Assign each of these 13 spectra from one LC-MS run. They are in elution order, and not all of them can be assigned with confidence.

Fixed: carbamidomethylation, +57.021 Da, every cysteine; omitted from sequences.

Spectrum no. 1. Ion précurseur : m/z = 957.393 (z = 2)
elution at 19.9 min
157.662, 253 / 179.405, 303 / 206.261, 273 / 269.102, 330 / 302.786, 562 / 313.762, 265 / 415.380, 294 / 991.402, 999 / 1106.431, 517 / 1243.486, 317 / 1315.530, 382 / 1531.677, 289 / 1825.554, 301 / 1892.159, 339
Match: QNEVEAHDEEDNNSQR - 60%
Fragment matches: 991.402 y8, 1106.431 y9, 1243.486 y10

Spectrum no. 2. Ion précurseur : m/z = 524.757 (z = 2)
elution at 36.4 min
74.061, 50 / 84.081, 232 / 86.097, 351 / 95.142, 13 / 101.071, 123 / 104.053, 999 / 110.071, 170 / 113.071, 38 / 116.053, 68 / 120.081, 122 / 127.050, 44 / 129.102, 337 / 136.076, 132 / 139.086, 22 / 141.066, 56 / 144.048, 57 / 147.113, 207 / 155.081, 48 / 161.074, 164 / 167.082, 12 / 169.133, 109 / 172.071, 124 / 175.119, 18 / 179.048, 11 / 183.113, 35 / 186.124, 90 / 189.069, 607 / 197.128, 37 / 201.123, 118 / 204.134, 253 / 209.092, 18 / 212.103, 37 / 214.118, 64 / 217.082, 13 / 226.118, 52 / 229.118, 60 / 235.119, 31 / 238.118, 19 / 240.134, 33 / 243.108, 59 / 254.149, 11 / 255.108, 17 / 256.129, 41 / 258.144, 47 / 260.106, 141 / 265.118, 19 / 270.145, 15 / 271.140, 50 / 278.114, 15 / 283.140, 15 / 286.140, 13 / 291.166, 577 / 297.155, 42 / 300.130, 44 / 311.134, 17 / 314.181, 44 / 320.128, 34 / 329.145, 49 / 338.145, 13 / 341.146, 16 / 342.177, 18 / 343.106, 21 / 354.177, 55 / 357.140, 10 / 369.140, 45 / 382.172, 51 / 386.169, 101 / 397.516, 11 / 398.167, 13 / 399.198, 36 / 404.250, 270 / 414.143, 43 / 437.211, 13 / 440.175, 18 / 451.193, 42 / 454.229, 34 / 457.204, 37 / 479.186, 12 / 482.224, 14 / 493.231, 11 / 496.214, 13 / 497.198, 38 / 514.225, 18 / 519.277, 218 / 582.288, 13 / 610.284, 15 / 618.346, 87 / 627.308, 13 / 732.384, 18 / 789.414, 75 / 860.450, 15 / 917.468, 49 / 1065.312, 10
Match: MGAGNVDISGK - 99%
Chemical formula: C42H73N13O16S
Protein match: ATPase GET3 (GET3, Q12154)
Fragment matches: 84.081 imm(K-NH3), 86.097 imm(L/I), 104.053 imm(M), 129.102 y1-H2O, 147.113 y1, 161.074 a2, 172.071 int. GN, 183.113 int. IS-H2O, 186.124 y2-H2O, 189.069 b2, 201.123 int. IS, 204.134 y2, 214.118 int. NV, 229.118 int. DI, 240.134 int. ISG-H2O, 243.108 int. AGN, 258.144 int. ISG, 260.106 b3, 271.140 int. GNV, 291.166 y3, 300.130 int. GAGN, 329.145 int. NVD, 342.177 int. AGNV, 386.169 int. GNVD, 404.250 y4, 414.143 b5-NH3, 519.277 y5, 618.346 y6, 732.384 y7, 789.414 y8, 860.450 y9, 917.468 y10

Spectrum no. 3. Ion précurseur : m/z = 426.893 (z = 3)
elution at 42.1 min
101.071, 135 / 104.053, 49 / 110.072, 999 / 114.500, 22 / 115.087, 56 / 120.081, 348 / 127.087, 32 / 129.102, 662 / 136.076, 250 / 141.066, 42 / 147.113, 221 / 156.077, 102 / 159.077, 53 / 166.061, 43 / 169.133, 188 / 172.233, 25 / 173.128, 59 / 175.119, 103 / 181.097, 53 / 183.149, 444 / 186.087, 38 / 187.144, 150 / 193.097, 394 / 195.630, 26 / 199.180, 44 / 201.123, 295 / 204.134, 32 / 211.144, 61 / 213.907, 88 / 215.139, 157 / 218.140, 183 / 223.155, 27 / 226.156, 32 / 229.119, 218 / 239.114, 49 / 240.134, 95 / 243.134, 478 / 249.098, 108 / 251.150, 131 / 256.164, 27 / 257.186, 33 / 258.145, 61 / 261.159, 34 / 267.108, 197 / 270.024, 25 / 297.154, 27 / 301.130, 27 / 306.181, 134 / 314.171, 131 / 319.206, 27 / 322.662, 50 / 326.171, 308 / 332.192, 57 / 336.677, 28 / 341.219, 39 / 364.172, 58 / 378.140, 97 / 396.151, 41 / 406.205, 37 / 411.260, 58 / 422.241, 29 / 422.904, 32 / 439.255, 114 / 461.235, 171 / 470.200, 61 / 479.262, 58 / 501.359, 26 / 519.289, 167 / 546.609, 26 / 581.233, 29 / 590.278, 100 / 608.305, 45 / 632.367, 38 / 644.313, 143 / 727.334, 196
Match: PLDLIHEEGQK - 99%
Chemical formula: C56H91N15O19
Protein match: Mitochondrial import inner membrane translocase subunit TIM50 (TIM50, Q02776)
Fragment matches: 101.071 imm(Q), 110.072 imm(H), 129.102 y1-H2O, 147.113 y1, 183.149 a2, 211.144 b2, 258.145 y2-NH3, 326.171 b3, 332.192 y3, 364.172 y6++, 378.140 int. HEE-H2O, 396.151 int. HEE, 411.260 a4, 439.255 b4, 461.235 y4, 479.262 int. DLIH, 590.278 y5, 727.334 y6

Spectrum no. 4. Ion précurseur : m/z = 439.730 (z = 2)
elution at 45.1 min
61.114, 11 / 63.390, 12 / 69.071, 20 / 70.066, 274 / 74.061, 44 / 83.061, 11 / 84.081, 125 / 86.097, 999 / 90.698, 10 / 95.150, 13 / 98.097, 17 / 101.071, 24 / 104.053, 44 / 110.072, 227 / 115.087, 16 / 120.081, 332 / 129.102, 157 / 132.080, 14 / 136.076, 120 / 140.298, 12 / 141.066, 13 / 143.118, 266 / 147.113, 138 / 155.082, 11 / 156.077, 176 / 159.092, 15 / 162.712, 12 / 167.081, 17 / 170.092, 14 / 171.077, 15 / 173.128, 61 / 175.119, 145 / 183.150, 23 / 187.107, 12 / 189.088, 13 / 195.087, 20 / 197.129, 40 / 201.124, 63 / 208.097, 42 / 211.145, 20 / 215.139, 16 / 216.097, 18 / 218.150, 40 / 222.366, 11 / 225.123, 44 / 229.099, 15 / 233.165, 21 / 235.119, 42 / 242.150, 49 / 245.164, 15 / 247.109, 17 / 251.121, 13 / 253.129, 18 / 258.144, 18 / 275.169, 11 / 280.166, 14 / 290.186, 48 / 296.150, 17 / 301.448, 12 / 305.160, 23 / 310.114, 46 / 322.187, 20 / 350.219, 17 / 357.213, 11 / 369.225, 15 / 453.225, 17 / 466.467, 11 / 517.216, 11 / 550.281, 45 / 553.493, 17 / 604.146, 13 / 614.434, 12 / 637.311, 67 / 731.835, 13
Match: LQSPMFR - 75%
Fragment matches: 70.066 imm(P), 86.097 imm(L/I), 101.071 imm(Q), 104.053 imm(M), 120.081 imm(F), 175.119 y1, 216.097 int. QS, 225.123 b2-NH3, 229.099 int. PM, 242.150 b2, 305.160 y2-NH3, 322.187 y2, 453.225 y3, 550.281 y4, 637.311 y5

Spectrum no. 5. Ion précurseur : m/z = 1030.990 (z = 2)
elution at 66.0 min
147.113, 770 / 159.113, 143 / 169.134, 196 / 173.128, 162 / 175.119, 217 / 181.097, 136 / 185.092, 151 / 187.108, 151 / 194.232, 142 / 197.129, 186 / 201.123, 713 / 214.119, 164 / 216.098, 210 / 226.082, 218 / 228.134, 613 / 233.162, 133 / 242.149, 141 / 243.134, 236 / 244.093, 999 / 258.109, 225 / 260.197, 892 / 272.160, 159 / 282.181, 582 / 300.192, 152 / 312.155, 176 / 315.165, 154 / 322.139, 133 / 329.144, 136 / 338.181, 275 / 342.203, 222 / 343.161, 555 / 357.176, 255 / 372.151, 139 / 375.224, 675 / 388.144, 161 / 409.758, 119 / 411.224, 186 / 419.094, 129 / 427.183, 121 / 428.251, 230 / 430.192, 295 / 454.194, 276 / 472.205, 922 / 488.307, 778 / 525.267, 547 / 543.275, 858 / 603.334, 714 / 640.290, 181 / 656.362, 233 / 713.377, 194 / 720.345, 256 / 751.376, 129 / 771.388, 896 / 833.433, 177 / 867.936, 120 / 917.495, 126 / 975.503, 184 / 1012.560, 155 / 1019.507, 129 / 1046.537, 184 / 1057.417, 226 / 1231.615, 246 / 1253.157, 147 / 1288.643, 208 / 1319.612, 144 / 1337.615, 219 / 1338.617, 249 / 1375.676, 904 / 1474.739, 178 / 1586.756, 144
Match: SQNQEVSGNAAAALANLCSR - 90%
Chemical formula: C81H137N29O32S
Protein match: Vacuolar protein 8 (VAC8, P39968)
Fragment matches: 175.119 y1, 216.098 b2, 720.345 y6, 833.433 y7, 975.503 y9, 1046.537 y10, 1231.615 y12, 1288.643 y13, 1375.676 y14, 1474.739 y15, 1586.756 y16-NH3

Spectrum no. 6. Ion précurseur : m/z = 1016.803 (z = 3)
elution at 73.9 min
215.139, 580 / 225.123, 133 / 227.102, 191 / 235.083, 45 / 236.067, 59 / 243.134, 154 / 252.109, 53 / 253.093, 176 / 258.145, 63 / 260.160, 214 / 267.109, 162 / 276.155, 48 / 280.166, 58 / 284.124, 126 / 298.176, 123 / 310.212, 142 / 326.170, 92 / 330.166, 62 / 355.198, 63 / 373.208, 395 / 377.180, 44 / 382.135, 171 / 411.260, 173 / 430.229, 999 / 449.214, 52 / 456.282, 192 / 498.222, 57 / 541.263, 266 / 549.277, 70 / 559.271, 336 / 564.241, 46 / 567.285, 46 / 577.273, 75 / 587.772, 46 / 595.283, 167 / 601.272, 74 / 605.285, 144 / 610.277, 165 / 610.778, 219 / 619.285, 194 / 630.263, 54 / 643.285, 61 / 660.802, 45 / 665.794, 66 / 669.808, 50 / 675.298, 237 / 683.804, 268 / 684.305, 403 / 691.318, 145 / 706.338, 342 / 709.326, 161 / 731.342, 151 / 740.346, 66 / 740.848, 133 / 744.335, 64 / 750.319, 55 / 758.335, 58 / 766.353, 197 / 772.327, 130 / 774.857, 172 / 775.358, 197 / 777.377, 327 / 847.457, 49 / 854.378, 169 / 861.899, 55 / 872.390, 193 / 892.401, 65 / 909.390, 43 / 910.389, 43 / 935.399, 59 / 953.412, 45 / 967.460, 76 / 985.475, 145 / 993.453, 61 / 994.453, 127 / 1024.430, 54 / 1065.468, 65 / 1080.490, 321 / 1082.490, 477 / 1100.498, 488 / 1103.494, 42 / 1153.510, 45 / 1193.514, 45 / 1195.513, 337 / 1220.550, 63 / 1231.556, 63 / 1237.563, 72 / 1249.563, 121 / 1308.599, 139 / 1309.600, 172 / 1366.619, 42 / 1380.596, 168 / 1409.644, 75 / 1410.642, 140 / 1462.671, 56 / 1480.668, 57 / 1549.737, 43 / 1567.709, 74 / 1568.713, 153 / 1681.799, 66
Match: ELTNHNYIDHELSATLDSTDAFEGPEK with an M+2 precursor - 99%
Chemical formula: C131H196N34O50
Protein match: S-adenosylmethionine decarboxylase proenzyme (SPE2, P21182)
Fragment matches: 215.139 a2, 225.123 b2-H2O, 227.102 int. PE, 243.134 b2, 252.109 int. NH, 253.093 int. DH, 258.145 y2-H2O, 267.109 int. HE, 276.155 y2, 284.124 int. EGP, 326.170 b3-H2O, 330.166 int. ELS, 355.198 y3-H2O, 373.208 y3, 382.135 int. DHE, 430.229 y4, 541.263 y5-H2O, 559.271 y5, 567.285 a5, 577.273 b5-H2O, 595.283 b5, 610.277 b10-H2O++, 610.778 b10-H2O++ M+1, 619.285 b10++, 675.298 b11-NH3++, 683.804 b11++, 684.305 b11++ M+1, 691.318 b6-H2O, 706.338 y6, 709.326 b6, 731.342 b12-H2O++, 740.346 b12++, 740.848 y14++, 774.857 b13-H2O++, 775.358 b13-H2O++ M+1, 777.377 y7, 854.378 b7-H2O, 872.390 b7, 892.401 y8, 967.460 b8-H2O, 985.475 b8, 993.453 y9, 994.453 y9 M+1, 1080.490 y10, 1082.490 b9-H2O, 1100.498 b9, 1195.513 y11, 1237.563 b10, 1308.599 y12, 1309.600 y12 M+1, 1409.644 y13, 1410.642 y13 M+1, 1462.671 b12-NH3, 1480.668 y14, 1567.709 y15, 1568.713 y15 M+1

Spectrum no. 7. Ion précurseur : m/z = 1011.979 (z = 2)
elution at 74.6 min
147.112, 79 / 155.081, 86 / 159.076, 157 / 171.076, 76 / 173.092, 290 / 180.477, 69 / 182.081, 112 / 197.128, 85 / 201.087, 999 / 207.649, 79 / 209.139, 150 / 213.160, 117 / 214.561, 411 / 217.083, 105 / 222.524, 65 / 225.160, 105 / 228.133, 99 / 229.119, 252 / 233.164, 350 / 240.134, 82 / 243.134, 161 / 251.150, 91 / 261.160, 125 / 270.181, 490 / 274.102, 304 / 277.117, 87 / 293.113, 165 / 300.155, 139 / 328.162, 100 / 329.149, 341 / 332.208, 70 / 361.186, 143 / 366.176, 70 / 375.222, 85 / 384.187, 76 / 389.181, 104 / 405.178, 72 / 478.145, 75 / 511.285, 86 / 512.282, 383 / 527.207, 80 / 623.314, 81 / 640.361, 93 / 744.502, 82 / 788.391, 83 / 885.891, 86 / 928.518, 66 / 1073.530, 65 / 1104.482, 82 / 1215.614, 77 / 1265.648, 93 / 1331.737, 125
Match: AEVYESEVNNVFEHLDK with an M+1 precursor - 75%
Fragment matches: 147.112 y1, 173.092 a2, 201.087 b2, 300.155 b3, 328.162 int. VNN, 361.186 int. NVF, 366.176 int. HLD, 375.222 y3, 512.282 y4, 623.314 y5-H2O, 788.391 y6

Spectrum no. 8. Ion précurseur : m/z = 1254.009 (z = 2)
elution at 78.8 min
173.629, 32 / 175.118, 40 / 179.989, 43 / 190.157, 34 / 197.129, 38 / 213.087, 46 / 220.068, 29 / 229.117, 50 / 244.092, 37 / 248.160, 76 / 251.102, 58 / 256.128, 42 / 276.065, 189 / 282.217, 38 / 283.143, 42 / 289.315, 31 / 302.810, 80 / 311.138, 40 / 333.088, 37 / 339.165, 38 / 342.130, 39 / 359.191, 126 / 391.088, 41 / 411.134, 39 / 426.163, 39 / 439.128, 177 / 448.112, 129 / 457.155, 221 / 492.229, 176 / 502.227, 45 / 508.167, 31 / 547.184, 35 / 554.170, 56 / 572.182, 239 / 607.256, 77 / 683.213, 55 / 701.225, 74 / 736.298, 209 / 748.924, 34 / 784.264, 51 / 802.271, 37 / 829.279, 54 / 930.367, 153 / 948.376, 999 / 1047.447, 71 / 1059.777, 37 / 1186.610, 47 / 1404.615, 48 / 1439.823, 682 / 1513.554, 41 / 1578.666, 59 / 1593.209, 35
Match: GDCDYFAVSSVEEVPDEDDETK with an M+1 precursor - 99%
Chemical formula: C104H152N24O46S
Protein match: Elongator complex protein 1 (IKI3, Q06706)
Fragment matches: 197.129 int. VP, 213.087 int. PD, 229.117 int. VE, 248.160 y2, 276.065 int. DC, 283.143 int. YF-CO, 311.138 int. YF, 333.088 b3, 342.130 int. PDE, 359.191 y3-H2O, 391.088 int. DCD, 426.163 int. DYF, 439.128 int. CDY, 448.112 b4, 457.155 int. PDED, 492.229 y4, 572.182 int. PDEDD, 607.256 y5, 701.225 int. PDEDDE, 736.298 y6, 829.279 b7, 930.367 y8-H2O, 948.376 y8, 1047.447 y9, 1578.666 y14

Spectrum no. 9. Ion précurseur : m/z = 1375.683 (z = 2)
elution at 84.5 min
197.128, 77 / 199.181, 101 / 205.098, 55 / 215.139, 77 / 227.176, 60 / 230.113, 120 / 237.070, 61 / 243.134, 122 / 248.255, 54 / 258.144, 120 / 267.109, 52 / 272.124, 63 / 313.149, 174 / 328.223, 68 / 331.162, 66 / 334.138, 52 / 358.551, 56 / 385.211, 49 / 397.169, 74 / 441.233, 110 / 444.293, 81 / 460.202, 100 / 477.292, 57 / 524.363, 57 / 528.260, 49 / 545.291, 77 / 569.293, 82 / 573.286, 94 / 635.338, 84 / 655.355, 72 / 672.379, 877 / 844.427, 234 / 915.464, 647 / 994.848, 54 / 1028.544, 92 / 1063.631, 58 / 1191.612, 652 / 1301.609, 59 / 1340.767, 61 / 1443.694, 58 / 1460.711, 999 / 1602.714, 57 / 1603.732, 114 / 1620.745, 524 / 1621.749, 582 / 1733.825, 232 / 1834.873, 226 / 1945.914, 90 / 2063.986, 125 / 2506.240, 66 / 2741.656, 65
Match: ILTSDGVTQTICPGDYIAGDNNGIVR with an M+1 precursor - 99%
Chemical formula: C116H189N33O42S
Protein match: 4-hydroxy-4-methyl-2-oxoglutarate aldolase (YER010C, P40011)
Fragment matches: 197.128 int. LT-H2O, 199.181 a2, 215.139 int. LT, 227.176 b2, 230.113 int. TQ, 258.144 int. GVT, 272.124 int. DGV, 313.149 int. TQT-H2O, 328.223 b3, 331.162 int. TQT, 444.293 y4, 569.293 b6-H2O, 655.355 y6-NH3, 672.379 y6, 844.427 y8, 1028.544 y10, 1191.612 y11, 1460.711 y14, 1620.745 y15, 1621.749 y15 M+1, 1733.825 y16, 1834.873 b17, 1945.914 b19-NH3, 2063.986 y19

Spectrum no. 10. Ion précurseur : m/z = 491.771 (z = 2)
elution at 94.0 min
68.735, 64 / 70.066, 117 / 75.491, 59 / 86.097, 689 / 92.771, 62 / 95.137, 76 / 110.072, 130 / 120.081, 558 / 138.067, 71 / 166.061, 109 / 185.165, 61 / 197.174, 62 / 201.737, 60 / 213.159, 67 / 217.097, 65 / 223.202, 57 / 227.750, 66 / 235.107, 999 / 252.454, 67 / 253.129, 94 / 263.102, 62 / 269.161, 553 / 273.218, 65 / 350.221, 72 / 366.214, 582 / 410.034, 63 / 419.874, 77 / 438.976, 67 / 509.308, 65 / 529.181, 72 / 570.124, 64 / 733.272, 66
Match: no reliable match

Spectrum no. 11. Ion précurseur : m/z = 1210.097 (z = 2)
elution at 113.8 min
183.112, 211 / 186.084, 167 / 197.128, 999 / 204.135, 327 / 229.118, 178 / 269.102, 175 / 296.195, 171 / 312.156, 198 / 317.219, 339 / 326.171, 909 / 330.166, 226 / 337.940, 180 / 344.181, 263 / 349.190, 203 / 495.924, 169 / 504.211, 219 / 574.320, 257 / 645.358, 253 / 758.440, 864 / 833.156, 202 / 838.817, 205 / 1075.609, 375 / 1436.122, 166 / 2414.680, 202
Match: LTEVAQDDEDEVFAVLAEQLGK - 90%
Chemical formula: C105H167N25O40
Protein match: Protein phosphatase PP2A regulatory subunit A (TPD3, P31383)
Fragment matches: 197.128 b2-H2O, 204.135 y2, 229.118 int. EV, 312.156 int. TEV-H2O, 317.219 y3, 326.171 b3-H2O, 330.166 int. TEV, 344.181 b3, 574.320 y5, 645.358 y6, 758.440 y7, 1075.609 y10

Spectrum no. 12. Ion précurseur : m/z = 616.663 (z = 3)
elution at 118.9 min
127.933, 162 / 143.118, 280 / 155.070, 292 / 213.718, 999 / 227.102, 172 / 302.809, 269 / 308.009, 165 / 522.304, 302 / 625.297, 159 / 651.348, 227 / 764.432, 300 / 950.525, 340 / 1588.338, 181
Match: GLDTTAPELSVIESIFR - 90%
Chemical formula: C82H134N20O28
Protein match: Eukaryotic translation initiation factor 6 (TIF6, Q12522)
Fragment matches: 143.118 a2, 522.304 y4, 651.348 y5, 764.432 y6, 950.525 y8

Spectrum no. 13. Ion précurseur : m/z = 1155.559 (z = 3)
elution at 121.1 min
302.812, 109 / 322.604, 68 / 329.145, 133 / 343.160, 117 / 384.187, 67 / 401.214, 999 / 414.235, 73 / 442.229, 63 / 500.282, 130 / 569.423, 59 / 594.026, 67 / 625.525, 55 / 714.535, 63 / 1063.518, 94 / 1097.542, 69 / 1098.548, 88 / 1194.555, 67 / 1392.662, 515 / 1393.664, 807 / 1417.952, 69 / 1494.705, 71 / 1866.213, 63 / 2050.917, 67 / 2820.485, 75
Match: VDNLLEDLNAVLAEETETTPTMQNGTYVPER with an M+2 precursor - 90%
Chemical formula: C147H236N38O56S
Protein match: Exocyst complex component SEC3 (SEC3, P33332)
Fragment matches: 329.145 b3, 343.160 int. DNL, 384.187 y3-NH3, 401.214 y3, 414.235 a4, 442.229 b4, 500.282 y4, 1063.518 y9, 1097.542 b10, 1098.548 b10 M+1, 1194.555 y10, 1392.662 y12, 1393.664 y12 M+1

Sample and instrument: Origin (species): Saccharomyces cerevisiae. Baker's yeast strains (wild type, RPN4 deletion, and reduced-proteasome PRE1 promoter mutant) were exposed briefly to ethanol. The proteomes were compared to see how the ubiquitin-proteasome system and Rpn4 shape the ethanol stress response. Cleavage enzyme: trypsin. Measurements were performed with Q Exactive HF as the instrument.